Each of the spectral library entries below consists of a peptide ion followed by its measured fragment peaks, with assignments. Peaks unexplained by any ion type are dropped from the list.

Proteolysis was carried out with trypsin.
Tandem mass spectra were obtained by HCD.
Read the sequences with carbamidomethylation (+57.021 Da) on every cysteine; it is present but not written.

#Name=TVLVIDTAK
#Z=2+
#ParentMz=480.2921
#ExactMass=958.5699
mz	INTENSITY	Annotation
173.128	100	a2
201.123	65	b2
759.460	34	y7
185.165	34	internal VL-CO
129.102	20	y1-H2O
547.307	19	y5
646.378	17	y6
213.159	16	internal VL
434.226	13	y4
319.199	11	y3
147.113	10	y1
229.117	10	internal ID
218.150	6	y2
130.087	6	y1-NH3
217.082	4	internal DT
330.166	4	internal IDT
314.208	4	b3
183.113	3	b2-H2O
401.205	3	internal IDTA
416.214	3	y4-H2O
200.140	3	y2-H2O
312.154	3	internal IDT-H2O
Reliability: near certain, 99%